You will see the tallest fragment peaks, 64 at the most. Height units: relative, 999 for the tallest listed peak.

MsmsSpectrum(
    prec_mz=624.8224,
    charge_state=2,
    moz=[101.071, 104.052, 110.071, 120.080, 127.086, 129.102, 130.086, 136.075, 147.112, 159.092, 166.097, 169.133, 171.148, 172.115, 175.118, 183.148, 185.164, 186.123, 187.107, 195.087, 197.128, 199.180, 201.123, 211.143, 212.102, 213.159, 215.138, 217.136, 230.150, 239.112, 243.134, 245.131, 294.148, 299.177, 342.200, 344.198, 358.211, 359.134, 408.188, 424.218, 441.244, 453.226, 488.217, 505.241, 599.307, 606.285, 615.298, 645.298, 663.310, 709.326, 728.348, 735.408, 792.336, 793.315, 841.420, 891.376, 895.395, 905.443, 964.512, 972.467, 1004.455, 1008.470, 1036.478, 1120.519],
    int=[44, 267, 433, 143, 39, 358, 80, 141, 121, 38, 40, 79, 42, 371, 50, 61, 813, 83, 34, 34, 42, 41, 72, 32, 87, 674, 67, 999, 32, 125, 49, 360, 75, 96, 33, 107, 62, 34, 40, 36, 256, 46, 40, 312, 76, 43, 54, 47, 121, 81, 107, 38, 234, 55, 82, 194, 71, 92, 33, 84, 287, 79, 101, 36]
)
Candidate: VLMLEGTPNM[+15.9949]K
How sure: very strong, 99%
Mods: oxidation on M10 | Elemental formula: C53H93N13O17S2 | Precursor mass error: +3.9 ppm | Share of listed intensity explained: 43% | Backbone bonds with an ion: 8 of 10 | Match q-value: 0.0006 | Neutral mass: 1247.630 Da | Order not fixed by the main ion series: V1-L2, L4-E5
Labelled peaks: imm(M) 104.052, y1-H2O 129.102, y1-NH3 130.086, y1 147.112, a2 185.164, b2 213.159, y2-CH4SO 230.150, y2 294.148, b3 344.198, internal PNM[+15.9949] 359.134, y3 408.188, y4-CH4SO 441.244, y8++ 453.226, y4-NH3 488.217, y4 505.241, y6-CH4SO 599.307, y5 606.285, y6-H2O 645.298, y6 663.310, y7-CH4SO 728.348, y8 905.443, y9 1036.478

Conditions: Digestion protease: trypsin. The spectra were recorded on Q Exactive. The peak lists were processed by MaxQuant, which moves fragments of known charge to their 1+ m/z.